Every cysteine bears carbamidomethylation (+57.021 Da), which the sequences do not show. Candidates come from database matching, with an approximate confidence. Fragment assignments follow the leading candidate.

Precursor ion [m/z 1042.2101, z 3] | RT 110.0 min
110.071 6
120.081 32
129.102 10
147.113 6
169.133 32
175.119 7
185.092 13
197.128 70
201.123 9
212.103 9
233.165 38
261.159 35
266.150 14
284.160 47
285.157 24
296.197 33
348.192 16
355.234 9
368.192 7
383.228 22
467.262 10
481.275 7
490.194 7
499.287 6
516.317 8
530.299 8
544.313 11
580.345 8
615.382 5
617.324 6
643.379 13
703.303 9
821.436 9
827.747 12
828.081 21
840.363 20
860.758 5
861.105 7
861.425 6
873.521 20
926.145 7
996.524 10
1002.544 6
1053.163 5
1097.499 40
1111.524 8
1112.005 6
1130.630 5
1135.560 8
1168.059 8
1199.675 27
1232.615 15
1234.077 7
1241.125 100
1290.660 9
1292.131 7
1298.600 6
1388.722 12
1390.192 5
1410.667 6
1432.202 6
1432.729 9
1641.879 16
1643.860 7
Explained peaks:
y1 +K: 147.113
y4 +QQL: 516.317
y7 +PFL: 873.521
y8 +E: 1002.544
y13: 1641.879
y13++: 821.436
y16++ +NVH: 996.524
y18++ +YD: 1135.560
y20++ +PN: 1241.125
y21++ +V: 1290.660
y23++ +PV: 1388.722
y23+++: 926.145
y24++ +S: 1432.202
b2 +FL: 261.159
b3 +S: 348.192
b5 +PV: 544.313
b6 +V: 643.379
b24++: 1432.729
y1-H2O: 129.102
y4-NH3: 499.287
y20-NH3++: 1232.615
a2: 233.165
a6: 615.382
internal PV-CO: 169.133
internal SP: 185.092
internal PV: 197.128
internal LS: 201.123
internal PN: 212.103
internal SPV-H2O: 266.150
internal SPV: 284.160
internal PVV: 296.197
internal SPVV: 383.228
internal PNYD: 490.194
internal PNYDNV: 703.303
imm(H): 110.071
imm(F): 120.081
First choice: FLSPVVPNYDNVHPNYHKEPFLQQLK via the M+1 peak, probability 0.90
PTMs: none | Chemical formula: C147H215N37O39 | Calculated monoisotopic mass: 3122.5978 Da | Matched intensity: 70% | Backbone bonds with an ion: 12 of 25 | Organism: Homo sapiens | Neutral mass: 3123.608 Da (M+1 peak)

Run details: Organism: Homo sapiens. Recorded for this sample: strain: primary erythroid progenitor (CFU-E) cells; material: whole cell lysate; clinical group: healthy donor; treatment: unstimulated, growth factor deprived; method: label-free LC-MS/MS, Q Exactive. Protease for the digest: trypsin. The fragments were produced by HCD.